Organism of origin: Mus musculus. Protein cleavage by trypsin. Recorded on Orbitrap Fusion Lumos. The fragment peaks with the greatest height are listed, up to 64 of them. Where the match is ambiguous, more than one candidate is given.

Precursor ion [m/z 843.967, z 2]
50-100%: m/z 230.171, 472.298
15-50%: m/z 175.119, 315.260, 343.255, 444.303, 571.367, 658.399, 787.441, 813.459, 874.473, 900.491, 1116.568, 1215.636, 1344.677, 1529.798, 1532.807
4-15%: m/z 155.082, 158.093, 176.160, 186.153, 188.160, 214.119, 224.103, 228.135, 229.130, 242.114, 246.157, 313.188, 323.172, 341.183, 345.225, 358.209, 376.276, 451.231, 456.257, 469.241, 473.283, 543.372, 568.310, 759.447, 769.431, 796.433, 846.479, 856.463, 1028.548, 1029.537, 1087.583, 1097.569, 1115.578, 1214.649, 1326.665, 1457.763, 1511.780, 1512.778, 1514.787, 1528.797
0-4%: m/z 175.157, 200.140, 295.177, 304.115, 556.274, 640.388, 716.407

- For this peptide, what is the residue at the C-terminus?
  It is arginine (R).

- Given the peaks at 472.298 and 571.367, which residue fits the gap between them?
  The peaks are 99.069 apart, matching valine (V) with residue mass 99.068.

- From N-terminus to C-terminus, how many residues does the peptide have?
  14 amino acid residues.

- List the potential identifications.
  * [TMT6plex]-LEVSESPGSVQVAR: high

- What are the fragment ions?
  y1+: 175.12
y2+: 246.16
y3+: 345.23
y4+: 473.28
y7+: 716.41
y8+: 813.46
y9+: 900.49
y10+: 1029.54
y11+: 1116.57
y12+: 1215.64
y13+: 1344.68
b1+: 343.26
b2+: 472.30
b3+: 571.37
b4+: 658.40
b5+: 787.44
b6+: 874.47
b8+: 1028.55
b9+: 1115.58
b10+: 1214.65
y1-NH3+: 158.09
y2-NH3+: 229.13
y4-NH3+: 456.26
y8-NH3+: 796.43
y13-H2O+: 1326.67
b4-H2O+: 640.39
b5-H2O+: 769.43
b6-H2O+: 856.46
b9-H2O+: 1097.57
a1+: 315.26
a2+: 444.30
a3+: 543.37
a5+: 759.45
a6+: 846.48
a9+: 1087.58
internal PG: 155.08
internal VQ-CO: 200.14
internal SPG-H2O: 224.10
internal VQ: 228.14
internal SPG: 242.11
internal SES: 304.12
internal PGSV: 341.18
internal PGSVQ: 469.24
internal PGSVQV: 568.31
cleaved tag: 230.17

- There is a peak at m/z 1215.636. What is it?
  The peak at m/z 1215.636 is assigned to y12+, which represents the last 12 residues (VSESPGSVQVAR), charge 1+.